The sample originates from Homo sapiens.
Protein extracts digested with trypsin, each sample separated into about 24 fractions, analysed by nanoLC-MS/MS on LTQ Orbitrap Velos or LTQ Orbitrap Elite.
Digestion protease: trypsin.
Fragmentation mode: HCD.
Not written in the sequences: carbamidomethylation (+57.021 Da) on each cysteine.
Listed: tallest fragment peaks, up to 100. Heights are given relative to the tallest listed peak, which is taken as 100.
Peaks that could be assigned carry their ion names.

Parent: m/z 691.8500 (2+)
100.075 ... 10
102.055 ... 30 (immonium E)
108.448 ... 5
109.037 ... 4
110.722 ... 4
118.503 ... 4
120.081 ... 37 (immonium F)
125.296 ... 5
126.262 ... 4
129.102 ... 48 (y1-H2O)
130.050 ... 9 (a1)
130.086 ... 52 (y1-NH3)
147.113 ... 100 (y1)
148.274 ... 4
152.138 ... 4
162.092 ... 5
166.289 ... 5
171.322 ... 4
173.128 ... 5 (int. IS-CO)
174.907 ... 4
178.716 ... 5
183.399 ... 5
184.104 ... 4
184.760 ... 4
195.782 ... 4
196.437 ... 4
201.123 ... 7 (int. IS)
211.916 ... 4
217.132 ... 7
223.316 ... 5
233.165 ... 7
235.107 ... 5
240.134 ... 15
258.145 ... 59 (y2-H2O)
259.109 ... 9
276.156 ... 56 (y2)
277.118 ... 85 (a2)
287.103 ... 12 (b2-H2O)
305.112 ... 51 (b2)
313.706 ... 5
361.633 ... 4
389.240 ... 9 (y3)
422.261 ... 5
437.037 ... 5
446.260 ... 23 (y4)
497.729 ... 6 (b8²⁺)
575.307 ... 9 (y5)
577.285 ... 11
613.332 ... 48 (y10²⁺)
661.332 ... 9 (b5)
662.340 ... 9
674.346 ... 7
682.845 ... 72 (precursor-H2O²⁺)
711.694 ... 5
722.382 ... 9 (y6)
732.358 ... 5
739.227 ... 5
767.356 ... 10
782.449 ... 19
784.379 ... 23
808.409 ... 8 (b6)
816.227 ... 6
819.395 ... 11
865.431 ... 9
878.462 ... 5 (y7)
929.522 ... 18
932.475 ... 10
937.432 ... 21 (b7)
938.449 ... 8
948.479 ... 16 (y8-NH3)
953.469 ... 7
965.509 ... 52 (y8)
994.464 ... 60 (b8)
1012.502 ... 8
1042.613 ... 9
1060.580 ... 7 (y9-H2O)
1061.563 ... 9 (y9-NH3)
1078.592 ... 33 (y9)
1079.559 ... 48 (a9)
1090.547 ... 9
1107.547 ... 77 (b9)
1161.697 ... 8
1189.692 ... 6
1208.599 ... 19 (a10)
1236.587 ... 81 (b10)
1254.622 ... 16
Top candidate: (ac)-DFISRFEGLEK
Probability correct: 99%
Next best: n/a
Modifications: acetylation on the N-terminus
Elemental formula: C63H95N15O20
Mass error: -1.7 ppm
Matched intensity: 76%
Backbone bonds with an ion: 10 of 10
Neutral mass: 1381.685 Da